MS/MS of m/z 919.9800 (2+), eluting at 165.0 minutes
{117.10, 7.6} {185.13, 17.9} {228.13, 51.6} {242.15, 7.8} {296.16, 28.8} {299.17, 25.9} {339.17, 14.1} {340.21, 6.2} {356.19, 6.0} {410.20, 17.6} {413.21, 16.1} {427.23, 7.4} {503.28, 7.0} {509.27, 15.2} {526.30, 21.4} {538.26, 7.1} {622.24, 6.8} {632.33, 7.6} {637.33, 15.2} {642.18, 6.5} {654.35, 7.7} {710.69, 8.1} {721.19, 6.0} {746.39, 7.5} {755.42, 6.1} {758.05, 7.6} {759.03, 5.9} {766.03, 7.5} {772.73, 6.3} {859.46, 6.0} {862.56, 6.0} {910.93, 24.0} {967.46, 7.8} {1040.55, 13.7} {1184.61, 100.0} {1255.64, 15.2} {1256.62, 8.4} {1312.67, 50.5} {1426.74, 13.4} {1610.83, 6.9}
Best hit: VQANLGAPDINIEGLDAK selected as M+1 0.90
Modifications: none | Share of listed intensity explained: 59% | Backbone bonds with an ion: 8 of 17 | Protein's organism: Homo sapiens | Stretches of unproven order: V1-Q2, P8-I12, G14-K18
Annotated peaks:
503.28	y5
632.33	y6
1184.61	y11
1255.64	y12
1312.67	y13
1610.83	y16
228.13	b2
299.17	b3
413.21	b4
526.30	b5
654.35	b7
509.27	b5-NH3
637.33	b7-NH3
242.15	internal LGA
356.19	internal ANLG
427.23	internal QANL

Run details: Sampled organism(s): Homo sapiens. The digesting enzyme was trypsin. Fragmentation was carried out by HCD.